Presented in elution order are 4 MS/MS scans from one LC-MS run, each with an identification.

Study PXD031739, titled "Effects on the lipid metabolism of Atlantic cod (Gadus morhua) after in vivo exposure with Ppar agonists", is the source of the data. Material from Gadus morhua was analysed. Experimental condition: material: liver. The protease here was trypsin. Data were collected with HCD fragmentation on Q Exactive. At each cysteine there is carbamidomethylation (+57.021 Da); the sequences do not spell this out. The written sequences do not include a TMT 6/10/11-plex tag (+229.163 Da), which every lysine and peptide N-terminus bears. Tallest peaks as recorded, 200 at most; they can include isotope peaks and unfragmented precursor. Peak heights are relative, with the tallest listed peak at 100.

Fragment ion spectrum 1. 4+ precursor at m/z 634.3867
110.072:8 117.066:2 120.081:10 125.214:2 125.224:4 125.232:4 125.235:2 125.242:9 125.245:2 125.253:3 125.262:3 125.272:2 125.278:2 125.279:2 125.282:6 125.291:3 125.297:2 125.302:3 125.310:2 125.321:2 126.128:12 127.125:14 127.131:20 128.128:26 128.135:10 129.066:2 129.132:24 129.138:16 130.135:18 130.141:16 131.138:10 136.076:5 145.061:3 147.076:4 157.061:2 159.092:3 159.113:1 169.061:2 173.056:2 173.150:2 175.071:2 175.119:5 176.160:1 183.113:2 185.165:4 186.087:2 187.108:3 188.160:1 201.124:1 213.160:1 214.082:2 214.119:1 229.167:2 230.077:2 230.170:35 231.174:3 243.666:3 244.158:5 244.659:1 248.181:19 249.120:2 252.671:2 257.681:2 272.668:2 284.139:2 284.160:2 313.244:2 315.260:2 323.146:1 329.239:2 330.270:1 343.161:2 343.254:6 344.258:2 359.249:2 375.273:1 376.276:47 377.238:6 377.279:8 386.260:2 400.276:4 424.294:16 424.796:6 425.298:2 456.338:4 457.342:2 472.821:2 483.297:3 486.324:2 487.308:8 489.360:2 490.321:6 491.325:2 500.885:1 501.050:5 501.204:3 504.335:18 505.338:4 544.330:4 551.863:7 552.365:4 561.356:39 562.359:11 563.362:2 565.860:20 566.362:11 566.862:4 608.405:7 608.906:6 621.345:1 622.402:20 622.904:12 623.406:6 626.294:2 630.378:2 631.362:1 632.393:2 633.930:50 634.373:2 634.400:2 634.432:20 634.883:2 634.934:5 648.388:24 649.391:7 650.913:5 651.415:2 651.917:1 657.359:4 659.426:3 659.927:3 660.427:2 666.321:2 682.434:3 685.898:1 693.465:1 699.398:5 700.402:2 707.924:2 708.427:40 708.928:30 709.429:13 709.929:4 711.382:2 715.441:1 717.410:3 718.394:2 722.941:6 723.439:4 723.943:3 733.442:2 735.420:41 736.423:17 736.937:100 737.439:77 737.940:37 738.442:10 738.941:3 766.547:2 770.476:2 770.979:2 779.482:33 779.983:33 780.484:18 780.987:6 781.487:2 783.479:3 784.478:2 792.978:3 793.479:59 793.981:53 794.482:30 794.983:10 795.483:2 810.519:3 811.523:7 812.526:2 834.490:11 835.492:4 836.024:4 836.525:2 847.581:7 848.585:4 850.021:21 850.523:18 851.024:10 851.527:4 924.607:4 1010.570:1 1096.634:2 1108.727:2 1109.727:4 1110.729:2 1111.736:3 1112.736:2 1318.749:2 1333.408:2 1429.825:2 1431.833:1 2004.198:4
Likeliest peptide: FIKPWIGDGLLVSSGQK isolated at M+2
How sure: confident
Formula: C111[13C]12H197N24[15N]3O29
Cleavages seen: 16 of 16
Fragment annotation:
376.28: y(1)
504.34: y(2)
252.67: y(2)++
561.36: y(3)
648.39: y(4)
735.42: y(5)
834.49: y(6)
377.24: b(1)
490.32: b(2)
847.58: b(3)
424.29: b(3)++
472.82: b(4)++
565.86: b(5)++
622.40: b(6)++
650.91: b(7)++
708.43: b(8)++
736.94: b(9)++
793.48: b(10)++
850.02: b(11)++
359.25: y(1)-NH3
486.32: y(2)-H2O
487.31: y(2)-NH3
244.16: y(2)-NH3++
544.33: y(3)-NH3
272.67: y(3)-NH3++
630.38: y(4)-H2O
631.36: y(4)-NH3
717.41: y(5)-H2O
718.39: y(5)-NH3
117.07: int(SG-CO)
145.06: int(SG)
147.08: int(SS-CO)
157.06: int(SS-H2O)
159.11: int(VS-CO)
173.06: int(GD)
175.07: int(SS)
185.17: int(LV-CO)
186.09: int(GQ)
187.11: int(VS)
213.16: int(LV)
230.08: int(GDG)
284.14: int(PW)
343.16: int(IGDG)
626.29: int(PWIGDG)
120.08: Imm-F
159.09: Imm-W
230.17: whole tag
126.13: reporter
127.13: reporter
127.13: reporter
128.13: reporter
128.14: reporter
129.13: reporter
129.14: reporter
130.14: reporter
130.14: reporter
131.14: reporter
231.17: whole tag iso1
244.66: y(2)-NH3++ iso1
377.28: y(1) iso1
424.80: b(3)++ iso1
425.30: b(3)++ iso2
491.33: b(2) iso1
505.34: y(2) iso1
562.36: y(3) iso1
563.36: y(3) iso2
566.36: b(5)++ iso1
566.86: b(5)++ iso2
622.90: b(6)++ iso1
623.41: b(6)++ iso2
649.39: y(4) iso1
651.42: b(7)++ iso1
651.92: b(7)++ iso2
708.93: b(8)++ iso1
709.43: b(8)++ iso2
709.93: b(8)++ iso3
736.42: y(5) iso1
737.44: b(9)++ iso1
737.94: b(9)++ iso2
738.44: b(9)++ iso3
793.98: b(10)++ iso1
794.48: b(10)++ iso2
794.98: b(10)++ iso3
835.49: y(6) iso1
848.59: b(3) iso1
850.52: b(11)++ iso1
851.02: b(11)++ iso2
851.53: b(11)++ iso3

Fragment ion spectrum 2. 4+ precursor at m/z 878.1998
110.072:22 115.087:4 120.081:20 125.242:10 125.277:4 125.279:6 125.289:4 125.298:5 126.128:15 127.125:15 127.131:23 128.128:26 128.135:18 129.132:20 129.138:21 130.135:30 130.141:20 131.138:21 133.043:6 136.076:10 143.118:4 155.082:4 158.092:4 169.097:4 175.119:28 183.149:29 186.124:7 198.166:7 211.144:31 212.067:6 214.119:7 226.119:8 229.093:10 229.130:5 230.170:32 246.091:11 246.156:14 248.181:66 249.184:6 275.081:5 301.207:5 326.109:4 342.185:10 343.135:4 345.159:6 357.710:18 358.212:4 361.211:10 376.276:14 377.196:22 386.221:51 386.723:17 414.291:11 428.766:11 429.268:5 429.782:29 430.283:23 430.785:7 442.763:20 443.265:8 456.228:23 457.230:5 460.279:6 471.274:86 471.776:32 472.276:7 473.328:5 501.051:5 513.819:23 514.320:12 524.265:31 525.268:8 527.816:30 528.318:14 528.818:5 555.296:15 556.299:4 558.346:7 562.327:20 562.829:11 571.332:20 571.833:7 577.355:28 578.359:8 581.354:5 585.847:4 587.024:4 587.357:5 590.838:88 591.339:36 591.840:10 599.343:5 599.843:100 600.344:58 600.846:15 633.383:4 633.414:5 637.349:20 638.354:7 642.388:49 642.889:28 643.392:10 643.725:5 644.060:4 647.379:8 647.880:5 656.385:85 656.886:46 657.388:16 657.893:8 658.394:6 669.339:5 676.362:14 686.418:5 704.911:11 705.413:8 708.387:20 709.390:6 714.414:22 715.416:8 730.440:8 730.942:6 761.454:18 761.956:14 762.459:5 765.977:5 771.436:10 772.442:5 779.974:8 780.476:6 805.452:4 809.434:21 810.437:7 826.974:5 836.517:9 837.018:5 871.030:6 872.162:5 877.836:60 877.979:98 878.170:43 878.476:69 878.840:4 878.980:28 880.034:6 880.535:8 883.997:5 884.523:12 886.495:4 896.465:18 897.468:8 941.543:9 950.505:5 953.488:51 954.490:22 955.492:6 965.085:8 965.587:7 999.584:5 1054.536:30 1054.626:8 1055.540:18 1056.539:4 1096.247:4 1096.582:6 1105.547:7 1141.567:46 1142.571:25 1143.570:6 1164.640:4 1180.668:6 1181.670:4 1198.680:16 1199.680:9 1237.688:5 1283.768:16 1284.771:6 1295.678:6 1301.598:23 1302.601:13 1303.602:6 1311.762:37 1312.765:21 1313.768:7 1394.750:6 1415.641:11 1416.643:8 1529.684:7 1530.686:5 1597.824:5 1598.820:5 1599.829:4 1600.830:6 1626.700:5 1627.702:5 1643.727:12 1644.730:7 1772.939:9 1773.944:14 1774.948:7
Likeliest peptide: AIYHGLGLSGIPIMNVNNNCSTGSTALFMAR isolated at M+1
How sure: confident
Formula: C149[13C]4H247N42[15N]O45S3
Cleavages seen: 30 of 30
Fragment annotation:
175.12: y(1)
246.16: y(2)
377.20: y(3)
524.27: y(4)
637.35: y(5)
708.39: y(6)
809.43: y(7)
896.47: y(8)
953.49: y(9)
1054.54: y(10)
1141.57: y(11)
1301.60: y(12)
1415.64: y(13)
1529.68: y(14)
1643.73: y(15)
301.21: b(1)
414.29: b(2)
577.36: b(3)
714.41: b(4)
357.71: b(4)++
771.44: b(5)
386.22: b(5)++
884.52: b(6)
442.76: b(6)++
941.54: b(7)
471.27: b(7)++
1054.63: b(8)
527.82: b(8)++
571.33: b(9)++
1198.68: b(10)
599.84: b(10)++
1311.76: b(11)
656.39: b(11)++
704.91: b(12)++
761.45: b(13)++
826.97: b(14)++
884.00: b(15)++
158.09: y(1)-NH3
229.13: y(2)-NH3
1626.70: y(15)-NH3
562.33: b(9)-H2O++
1180.67: b(10)-H2O
590.84: b(10)-H2O++
647.38: b(11)-H2O++
686.42: a(4)
1283.77: a(11)
183.15: int(IP-CO)
186.12: int(NV-CO)
211.14: int(IP)
214.12: int(NV)
229.09: int(NN)
246.09: int(MN)
275.08: int(NC)
342.19: int(PIM)
343.14: int(NNN)
345.16: int(MNV)
456.23: int(PIMN)
555.30: int(PIMNV)
669.34: int(PIMNVN)
110.07: Imm-H
120.08: Imm-F
133.04: Imm-C(cam)
136.08: Imm-Y
230.17: whole tag
126.13: reporter
127.13: reporter
127.13: reporter
128.13: reporter
128.14: reporter
129.13: reporter
129.14: reporter
130.14: reporter
130.14: reporter
131.14: reporter
358.21: b(4)++ iso1
386.72: b(5)++ iso1
443.27: b(6)++ iso1
457.23: int(PIMN) iso1
471.78: b(7)++ iso1
472.28: b(7)++ iso2
525.27: y(4) iso1
528.32: b(8)++ iso1
528.82: b(8)++ iso2
556.30: int(PIMNV) iso1
562.83: b(9)-H2O++ iso1
571.83: b(9)++ iso1
578.36: b(3) iso1
591.34: b(10)-H2O++ iso1
591.84: b(10)-H2O++ iso2
600.34: b(10)++ iso1
600.85: b(10)++ iso2
638.35: y(5) iso1
647.88: b(11)-H2O++ iso1
656.89: b(11)++ iso1
657.39: b(11)++ iso2
657.89: b(11)++ iso3
705.41: b(12)++ iso1
709.39: y(6) iso1
715.42: b(4) iso1
761.96: b(13)++ iso1
762.46: b(13)++ iso2
772.44: b(5) iso1
810.44: y(7) iso1
897.47: y(8) iso1
954.49: y(9) iso1
955.49: y(9) iso2
1055.54: y(10) iso1
1056.54: y(10) iso2
1142.57: y(11) iso1
1143.57: y(11) iso2
1181.67: b(10)-H2O iso1
1199.68: b(10) iso1
1284.77: a(11) iso1
1302.60: y(12) iso1
1303.60: y(12) iso2
1312.77: b(11) iso1
1313.77: b(11) iso2
1416.64: y(13) iso1
1530.69: y(14) iso1
1627.70: y(15)-NH3 iso1
1644.73: y(15) iso1

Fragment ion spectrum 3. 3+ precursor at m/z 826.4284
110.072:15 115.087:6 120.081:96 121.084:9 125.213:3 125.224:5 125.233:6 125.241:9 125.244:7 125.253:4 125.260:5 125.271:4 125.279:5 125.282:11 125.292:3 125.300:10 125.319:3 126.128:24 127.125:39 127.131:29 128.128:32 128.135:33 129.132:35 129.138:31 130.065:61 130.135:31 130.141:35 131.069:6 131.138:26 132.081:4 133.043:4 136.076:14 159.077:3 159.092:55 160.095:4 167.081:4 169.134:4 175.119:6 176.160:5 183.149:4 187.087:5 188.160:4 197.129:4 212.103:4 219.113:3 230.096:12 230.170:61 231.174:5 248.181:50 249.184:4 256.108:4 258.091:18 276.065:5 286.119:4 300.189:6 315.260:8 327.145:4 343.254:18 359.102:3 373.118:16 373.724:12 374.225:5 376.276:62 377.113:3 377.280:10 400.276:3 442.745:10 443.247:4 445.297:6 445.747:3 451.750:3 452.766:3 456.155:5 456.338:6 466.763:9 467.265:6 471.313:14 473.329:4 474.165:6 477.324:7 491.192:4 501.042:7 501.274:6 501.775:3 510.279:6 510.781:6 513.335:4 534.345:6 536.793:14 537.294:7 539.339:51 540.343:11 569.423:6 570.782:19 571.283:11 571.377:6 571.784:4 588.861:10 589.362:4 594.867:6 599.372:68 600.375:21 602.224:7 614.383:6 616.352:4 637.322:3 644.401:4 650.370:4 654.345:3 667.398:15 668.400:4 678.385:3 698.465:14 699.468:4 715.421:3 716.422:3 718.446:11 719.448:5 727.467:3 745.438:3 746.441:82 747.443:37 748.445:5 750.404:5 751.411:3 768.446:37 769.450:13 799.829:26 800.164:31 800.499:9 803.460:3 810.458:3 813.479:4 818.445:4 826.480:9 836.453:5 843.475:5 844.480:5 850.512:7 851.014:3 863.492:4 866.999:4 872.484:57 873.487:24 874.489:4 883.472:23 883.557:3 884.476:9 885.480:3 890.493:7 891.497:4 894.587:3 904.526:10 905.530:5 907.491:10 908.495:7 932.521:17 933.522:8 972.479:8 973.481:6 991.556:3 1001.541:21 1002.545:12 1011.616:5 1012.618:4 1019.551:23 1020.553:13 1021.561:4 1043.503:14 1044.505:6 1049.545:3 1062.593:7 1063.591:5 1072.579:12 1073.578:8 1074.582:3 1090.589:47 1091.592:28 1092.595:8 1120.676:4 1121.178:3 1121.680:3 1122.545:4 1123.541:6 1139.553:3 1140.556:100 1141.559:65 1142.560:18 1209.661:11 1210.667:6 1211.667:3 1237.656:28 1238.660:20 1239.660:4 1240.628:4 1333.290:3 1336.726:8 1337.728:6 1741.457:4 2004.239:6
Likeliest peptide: LGAQFWSAFVPCDTQYK isolated at M+1
How sure: confident
Formula: C110[13C]8H172N24[15N]2O30S
Cleavages seen: 16 of 16
Fragment annotation:
376.28: y(1)
539.34: y(2)
667.40: y(3)
768.45: y(4)
883.47: y(5)
1043.50: y(6)
1140.56: y(7)
570.78: y(7)++
343.25: b(1)
400.28: b(2)
471.31: b(3)
599.37: b(4)
746.44: b(5)
932.52: b(6)
1019.55: b(7)
1090.59: b(8)
1237.66: b(9)
1336.73: b(10)
650.37: y(3)-NH3
1122.55: y(7)-H2O
1001.54: b(7)-H2O
1072.58: b(8)-H2O
315.26: a(1)
571.38: a(4)
718.45: a(5)
904.53: a(6)
991.56: a(7)
1062.59: a(8)
1209.66: a(9)
159.08: int(SA)
169.13: int(VP-CO)
197.13: int(VP)
219.11: int(AF)
230.10: int(PC-CO)
258.09: int(PC)
276.07: int(CD)
359.10: int(CDT-H2O)
373.12: int(PCD)
377.11: int(CDT)
474.17: int(PCDT)
602.22: int(PCDTQ)
120.08: Imm-F
133.04: Imm-C(cam)
136.08: Imm-Y
159.09: Imm-W
230.17: whole tag
126.13: reporter
127.13: reporter
127.13: reporter
128.13: reporter
128.14: reporter
129.13: reporter
129.14: reporter
130.14: reporter
130.14: reporter
131.14: reporter
121.08: Imm-F iso1
160.10: Imm-W iso1
231.17: whole tag iso1
377.28: y(1) iso1
540.34: y(2) iso1
571.28: y(7)++ iso1
571.78: y(7)++ iso2
600.38: b(4) iso1
668.40: y(3) iso1
719.45: a(5) iso1
747.44: b(5) iso1
748.45: b(5) iso2
769.45: y(4) iso1
884.48: y(5) iso1
885.48: y(5) iso2
905.53: a(6) iso1
933.52: b(6) iso1
1002.55: b(7)-H2O iso1
1020.55: b(7) iso1
1021.56: b(7) iso2
1044.51: y(6) iso1
1063.59: a(8) iso1
1073.58: b(8)-H2O iso1
1074.58: b(8)-H2O iso2
1091.59: b(8) iso1
1092.60: b(8) iso2
1123.54: y(7)-H2O iso1
1141.56: y(7) iso1
1142.56: y(7) iso2
1210.67: a(9) iso1
1211.67: a(9) iso2
1238.66: b(9) iso1
1239.66: b(9) iso2
1337.73: b(10) iso1

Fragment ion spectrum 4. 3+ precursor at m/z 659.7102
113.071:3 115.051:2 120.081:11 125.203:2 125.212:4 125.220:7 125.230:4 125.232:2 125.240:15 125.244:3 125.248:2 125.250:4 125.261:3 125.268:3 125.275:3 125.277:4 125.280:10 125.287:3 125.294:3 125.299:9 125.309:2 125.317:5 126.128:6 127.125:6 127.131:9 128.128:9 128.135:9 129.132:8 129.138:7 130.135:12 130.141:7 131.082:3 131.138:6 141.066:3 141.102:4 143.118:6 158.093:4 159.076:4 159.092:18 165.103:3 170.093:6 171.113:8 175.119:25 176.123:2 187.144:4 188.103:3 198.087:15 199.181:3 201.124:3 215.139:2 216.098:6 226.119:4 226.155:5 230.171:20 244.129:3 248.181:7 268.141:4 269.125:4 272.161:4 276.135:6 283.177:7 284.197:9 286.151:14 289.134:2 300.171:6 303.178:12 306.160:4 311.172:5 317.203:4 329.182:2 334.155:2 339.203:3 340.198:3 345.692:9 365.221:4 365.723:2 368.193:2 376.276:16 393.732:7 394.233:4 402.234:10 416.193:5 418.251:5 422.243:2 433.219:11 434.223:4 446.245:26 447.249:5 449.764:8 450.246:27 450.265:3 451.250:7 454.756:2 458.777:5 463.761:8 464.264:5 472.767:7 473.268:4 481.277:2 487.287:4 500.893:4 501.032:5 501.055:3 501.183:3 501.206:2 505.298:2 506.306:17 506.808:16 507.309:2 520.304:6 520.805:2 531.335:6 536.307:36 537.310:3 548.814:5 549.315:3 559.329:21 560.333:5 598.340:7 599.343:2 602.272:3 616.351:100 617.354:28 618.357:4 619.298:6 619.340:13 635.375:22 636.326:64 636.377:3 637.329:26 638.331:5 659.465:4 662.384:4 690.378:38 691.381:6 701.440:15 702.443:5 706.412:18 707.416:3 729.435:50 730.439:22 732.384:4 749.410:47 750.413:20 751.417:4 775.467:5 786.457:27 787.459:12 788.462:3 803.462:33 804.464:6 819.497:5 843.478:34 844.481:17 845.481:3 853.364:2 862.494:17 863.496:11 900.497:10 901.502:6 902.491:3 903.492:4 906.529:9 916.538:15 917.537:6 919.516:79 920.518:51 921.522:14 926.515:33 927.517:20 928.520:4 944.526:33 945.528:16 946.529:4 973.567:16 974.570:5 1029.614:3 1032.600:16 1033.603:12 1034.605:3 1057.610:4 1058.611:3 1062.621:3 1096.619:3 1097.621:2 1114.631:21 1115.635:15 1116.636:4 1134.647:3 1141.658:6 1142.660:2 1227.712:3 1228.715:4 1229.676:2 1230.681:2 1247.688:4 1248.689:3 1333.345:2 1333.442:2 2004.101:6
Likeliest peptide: SELGLGGTLGLLWFQR isolated at M+1
How sure: confident
Formula: C89[13C]4H147N22[15N]O24
Cleavages seen: 15 of 15
Fragment annotation:
175.12: y(1)
303.18: y(2)
450.25: y(3)
636.33: y(4)
749.41: y(5)
862.49: y(6)
919.52: y(7)
1032.60: y(8)
1247.69: y(11)
473.27: y(13)+++
317.20: b(1)
446.25: b(2)
559.33: b(3)
616.35: b(4)
729.44: b(5)
786.46: b(6)
843.48: b(7)
944.53: b(8)
1057.61: b(9)
1114.63: b(10)
1227.71: b(11)
158.09: y(1)-NH3
286.15: y(2)-NH3
433.22: y(3)-NH3
619.30: y(4)-NH3
732.38: y(5)-NH3
902.49: y(7)-NH3
1229.68: y(11)-H2O
598.34: b(4)-H2O
926.52: b(8)-H2O
1096.62: b(10)-H2O
418.25: a(2)
531.34: a(3)
701.44: a(5)
1029.61: a(9)
115.05: int(GG)
131.08: int(GT-CO)
141.07: int(GT-H2O)
143.12: int(LG-CO)
159.08: int(GT)
171.11: int(LG)
187.14: int(TL-CO)
198.09: int(GGT-H2O)
215.14: int(TL)
216.10: int(GGT)
272.16: int(GTL)
276.14: int(FQ)
284.20: int(LGL)
300.17: int(LW)
306.16: int(WF-CO)
329.18: int(LGGT)
334.16: int(WF)
120.08: Imm-F
159.09: Imm-W
230.17: whole tag
126.13: reporter
127.13: reporter
127.13: reporter
128.13: reporter
128.14: reporter
129.13: reporter
129.14: reporter
130.14: reporter
130.14: reporter
131.14: reporter
176.12: y(1) iso1
434.22: y(3)-NH3 iso1
447.25: b(2) iso1
451.25: y(3) iso1
560.33: b(3) iso1
599.34: b(4)-H2O iso1
617.35: b(4) iso1
618.36: b(4) iso2
637.33: y(4) iso1
638.33: y(4) iso2
702.44: a(5) iso1
730.44: b(5) iso1
750.41: y(5) iso1
751.42: y(5) iso2
787.46: b(6) iso1
788.46: b(6) iso2
844.48: b(7) iso1
845.48: b(7) iso2
863.50: y(6) iso1
903.49: y(7)-NH3 iso1
920.52: y(7) iso1
921.52: y(7) iso2
927.52: b(8)-H2O iso1
928.52: b(8)-H2O iso2
945.53: b(8) iso1
946.53: b(8) iso2
1033.60: y(8) iso1
1034.61: y(8) iso2
1058.61: b(9) iso1
1097.62: b(10)-H2O iso1
1115.64: b(10) iso1
1116.64: b(10) iso2
1228.72: b(11) iso1
1230.68: y(11)-H2O iso1
1248.69: y(11) iso1